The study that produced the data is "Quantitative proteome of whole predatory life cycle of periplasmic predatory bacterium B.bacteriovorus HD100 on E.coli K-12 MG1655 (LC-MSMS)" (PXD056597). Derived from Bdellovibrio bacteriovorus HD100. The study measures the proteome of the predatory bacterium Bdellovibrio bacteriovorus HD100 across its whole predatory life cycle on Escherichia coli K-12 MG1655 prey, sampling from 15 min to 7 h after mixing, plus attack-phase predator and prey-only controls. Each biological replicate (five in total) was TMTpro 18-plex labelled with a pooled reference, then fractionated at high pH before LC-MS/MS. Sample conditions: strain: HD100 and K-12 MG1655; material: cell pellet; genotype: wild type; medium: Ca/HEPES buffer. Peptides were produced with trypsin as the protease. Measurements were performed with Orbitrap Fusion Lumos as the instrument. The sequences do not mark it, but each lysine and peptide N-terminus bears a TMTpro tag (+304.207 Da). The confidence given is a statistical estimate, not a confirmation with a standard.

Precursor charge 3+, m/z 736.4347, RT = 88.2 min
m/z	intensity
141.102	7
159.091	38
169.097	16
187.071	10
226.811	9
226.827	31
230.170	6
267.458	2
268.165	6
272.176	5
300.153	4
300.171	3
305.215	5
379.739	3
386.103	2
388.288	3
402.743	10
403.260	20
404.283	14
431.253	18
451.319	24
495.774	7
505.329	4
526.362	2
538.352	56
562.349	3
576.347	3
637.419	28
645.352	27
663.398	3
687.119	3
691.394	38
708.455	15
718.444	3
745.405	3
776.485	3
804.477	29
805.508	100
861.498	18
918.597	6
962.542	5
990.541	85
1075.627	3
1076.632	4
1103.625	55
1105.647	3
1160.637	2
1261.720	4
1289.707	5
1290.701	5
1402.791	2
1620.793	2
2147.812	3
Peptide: VTGEIGEIWLPAVSK [very high, 99%]
Molecular formula: C90[13C]14H169N19[15N]4O28
Monoisotopic mass: 2206.2859 Da
Bonds covered: 14 of 14
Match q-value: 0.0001
Protein: Chemotaxis protein (Bd0121, Q6MRG4)
Organism: Bdellovibrio bacteriovorus
Measured neutral mass: 2206.282 Da
Assignments:
y1: 451.319
y2: 538.352
y3: 637.419
y4: 708.455
y5: 805.508
y5++: 403.260
y6: 918.597
b1: 404.283
b2: 505.329
b3: 562.349
b4: 691.394
b5: 804.477
b6: 861.498
b7: 990.541
b8: 1103.625
b9: 1289.707
b10: 1402.791
a4: 663.398
a5: 776.485
a7: 962.542
a8: 1075.627
internal PA-CO: 141.102
internal PA: 169.097
internal GE: 187.071
internal PAV: 268.165
internal IW-CO: 272.176
internal GEI: 300.153
internal IW: 300.171
imm W: 159.091
intact tag: 305.215
a8 iso1: 1076.632
b9 iso1: 1290.701